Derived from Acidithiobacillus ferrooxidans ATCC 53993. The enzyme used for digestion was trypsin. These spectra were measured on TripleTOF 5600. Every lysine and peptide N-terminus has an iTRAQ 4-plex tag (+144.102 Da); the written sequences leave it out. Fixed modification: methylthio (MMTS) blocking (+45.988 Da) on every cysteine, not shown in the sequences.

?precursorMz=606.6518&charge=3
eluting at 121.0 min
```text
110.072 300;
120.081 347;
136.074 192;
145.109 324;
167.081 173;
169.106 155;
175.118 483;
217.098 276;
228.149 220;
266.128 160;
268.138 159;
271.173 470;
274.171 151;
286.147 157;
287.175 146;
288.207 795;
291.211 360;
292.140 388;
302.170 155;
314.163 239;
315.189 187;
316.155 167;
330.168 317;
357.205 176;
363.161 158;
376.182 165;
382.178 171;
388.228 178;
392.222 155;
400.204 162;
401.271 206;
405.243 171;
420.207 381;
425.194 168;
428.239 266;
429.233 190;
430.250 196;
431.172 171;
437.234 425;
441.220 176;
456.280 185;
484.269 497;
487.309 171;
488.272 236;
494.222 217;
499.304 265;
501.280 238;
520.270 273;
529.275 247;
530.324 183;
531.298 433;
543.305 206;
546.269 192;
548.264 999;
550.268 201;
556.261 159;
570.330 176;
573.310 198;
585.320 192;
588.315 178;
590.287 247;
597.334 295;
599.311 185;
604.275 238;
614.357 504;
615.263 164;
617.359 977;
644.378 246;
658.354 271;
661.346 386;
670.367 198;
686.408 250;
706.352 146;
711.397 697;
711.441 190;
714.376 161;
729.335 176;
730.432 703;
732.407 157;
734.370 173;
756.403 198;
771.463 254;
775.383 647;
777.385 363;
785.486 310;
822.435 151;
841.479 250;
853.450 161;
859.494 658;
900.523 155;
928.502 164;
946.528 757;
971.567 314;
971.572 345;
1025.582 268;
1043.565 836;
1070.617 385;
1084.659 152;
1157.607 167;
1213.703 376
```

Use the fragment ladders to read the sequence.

The neutral mass of the precursor (m/z 606.6518, 3+) is 1816.934 Da.

y ladder from the C-terminus, baseline water + proton = 19.018:
y1 175.118: +156.100 = R
y2 288.207: +113.089 = L/I
y4 530.324: +242.117 = possibly E + L/I, or N + Q (order not shown)
y5 617.359: +87.035 = S
y6 730.432: +113.073 = L/I
y7 859.494: +129.062 = E
y8 946.528: +87.034 = S
y9 1043.565: +97.037 = P
y10 1157.607: +114.042 = N
The last y ion falls 660.33 short of MH+, which corresponds to a gap, not read here

b ladder as read from the N-terminus, with a proton (1.007) as the base:
b1 292.140: +291.133 = M(+15.99) with the terminal +144.10
b2 420.207: +128.067 = Q
b3 548.264: +128.057 = Q
b4 661.346: +113.082 = L/I
b5 775.383: +114.037 = N

Combined: M[+15.9949]QQLNPSELS[242.117 Da]LR. These steps give only the mass of each gap. Leu and Ile weigh the same, so both are written L.

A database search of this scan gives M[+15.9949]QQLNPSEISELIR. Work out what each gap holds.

242.117: EL, 242.127 by calculation
Total: 1816.947 Da calculated, 1816.934 Da from the precursor.

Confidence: 99%
Annotated peaks: [(548.264, "b3"), (617.359, "y5"), (1043.565, "y9"), (288.207, "y2"), (946.528, "y8"), (730.432, "y6"), (859.494, "y7"), (775.383, "b5"), (175.118, "y1"), (271.173, "y2-NH3"), (292.140, "b1"), (661.346, "b4"), (420.207, "b2"), (145.109, "cleaved tag"), (520.270, "a3"), (1025.582, "y9-H2O"), (841.479, "y7-H2O"), (430.250, "y7 2+"), (585.320, "p-CH4SO 3+"), (530.324, "y4"), (1157.607, "y10"), (928.502, "y8-H2O")]